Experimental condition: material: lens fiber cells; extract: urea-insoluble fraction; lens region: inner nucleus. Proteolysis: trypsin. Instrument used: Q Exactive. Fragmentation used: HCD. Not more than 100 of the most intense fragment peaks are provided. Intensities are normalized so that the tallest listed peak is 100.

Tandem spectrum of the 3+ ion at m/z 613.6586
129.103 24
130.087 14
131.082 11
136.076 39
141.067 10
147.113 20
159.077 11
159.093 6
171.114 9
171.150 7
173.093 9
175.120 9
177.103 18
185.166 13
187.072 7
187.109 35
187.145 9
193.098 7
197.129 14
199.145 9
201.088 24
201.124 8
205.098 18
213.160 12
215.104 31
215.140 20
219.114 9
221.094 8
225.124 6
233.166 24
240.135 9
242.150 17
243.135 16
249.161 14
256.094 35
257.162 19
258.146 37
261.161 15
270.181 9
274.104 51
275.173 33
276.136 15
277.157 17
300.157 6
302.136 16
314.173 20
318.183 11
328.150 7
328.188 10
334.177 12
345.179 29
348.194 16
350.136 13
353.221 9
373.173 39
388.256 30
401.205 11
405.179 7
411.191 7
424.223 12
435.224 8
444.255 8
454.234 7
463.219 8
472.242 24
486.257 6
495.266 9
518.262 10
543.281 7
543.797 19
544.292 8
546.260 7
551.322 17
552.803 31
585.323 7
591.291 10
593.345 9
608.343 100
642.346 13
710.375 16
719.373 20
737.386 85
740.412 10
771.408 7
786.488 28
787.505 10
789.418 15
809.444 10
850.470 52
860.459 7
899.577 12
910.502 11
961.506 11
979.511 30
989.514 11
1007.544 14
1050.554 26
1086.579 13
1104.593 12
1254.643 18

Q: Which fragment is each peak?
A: y1 at 147.113, y2 at 275.173, y3 at 388.256, y4 at 551.322, y5 at 608.343, y6 at 737.386, y7 at 850.470, y8 at 979.511, y9 at 1050.554, y11 at 1254.643, b2 at 159.077, b3 at 274.104, b4 at 373.173, b5 at 472.242, b6 at 585.323, b7 at 642.346, b8 at 789.418, b9 at 860.459, y1-H2O at 129.103, y1-NH3 at 130.087, y2-H2O at 257.162, y2-NH3 at 258.146, y6-H2O at 719.373, y8-H2O at 961.506, b2-H2O at 141.067, b3-H2O at 256.094, b5-H2O at 454.234, b8-H2O at 771.408, a2 at 131.082, a4 at 345.179, int LG at 171.114, int VV-CO at 171.150, int AE-CO at 173.093, int GF-CO at 177.103, int VL-CO at 185.166, int EG at 187.072, int DV-CO at 187.109, int GY-CO at 193.098, int VV at 199.145, int AE at 201.088, int GF at 205.098, int VL at 213.160, int DV at 215.104, int EL-CO at 215.140, int FA at 219.114, int GY at 221.094, int EL-H2O at 225.124, int LQ at 242.150, int EL at 243.135, int YL-CO at 249.161, int VLG at 270.181, int GFA at 276.136, int YL at 277.157, int LEG at 300.157, int SDV at 302.136, int DVV at 314.173, int LGF at 318.183, int GYL at 334.177, int EGY at 350.136, int SDVV at 401.205, int GFAE at 405.179, int LEGY at 463.219, imm(Y) at 136.076

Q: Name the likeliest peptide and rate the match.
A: ASDVVLGFAELEGYLQK - 99%

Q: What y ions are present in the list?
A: y1, y2, y3, y4, y5, y6, y7, y8, y9 and y11.

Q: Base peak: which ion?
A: m/z 608.343 is identified as y5, representing the last 5 residues (GYLQK), charge 1+.